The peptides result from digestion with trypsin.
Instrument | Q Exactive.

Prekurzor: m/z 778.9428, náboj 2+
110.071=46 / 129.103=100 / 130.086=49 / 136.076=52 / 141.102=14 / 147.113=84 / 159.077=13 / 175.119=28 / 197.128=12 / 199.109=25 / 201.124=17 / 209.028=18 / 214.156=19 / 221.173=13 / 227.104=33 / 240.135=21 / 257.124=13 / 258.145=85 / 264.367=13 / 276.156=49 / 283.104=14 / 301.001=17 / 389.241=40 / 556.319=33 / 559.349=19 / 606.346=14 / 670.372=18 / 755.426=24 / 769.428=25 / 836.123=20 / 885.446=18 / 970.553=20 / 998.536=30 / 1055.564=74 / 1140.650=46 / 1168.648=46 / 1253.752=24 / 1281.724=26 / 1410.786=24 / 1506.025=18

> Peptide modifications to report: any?
Negative.

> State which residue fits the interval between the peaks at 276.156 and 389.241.
The residue mass of leucine or isoleucine (L/I) is 113.084, which matches the gap of 113.085.

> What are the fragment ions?
| m/z | ion |
|---|---|
| 129.103 | y1-H2O |
| 130.086 | y1-NH3 |
| 147.113 | y1 |
| 159.077 | internal AS |
| 201.124 | internal SL |
| 258.145 | y2-H2O |
| 276.156 | y2 |
| 389.241 | y3 |
| 556.319 | b6 |
| 559.349 | y5 |
| 670.372 | b7 |
| 885.446 | b9 |
| 998.536 | b10 |
| 1055.564 | b11 |
| 1140.650 | a12 |
| 1168.648 | b12 |
| 1281.724 | b13 |
| 1410.786 | b14 |

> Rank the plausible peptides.
RAAASVNQSLGLLEK (prob. 99%)

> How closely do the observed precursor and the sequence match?
Calc. m/z 778.9414, error +1.8 ppm.

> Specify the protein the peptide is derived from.
Fumarate hydratase class II (fumC, A0A0K2GC26), residues 68 to 82.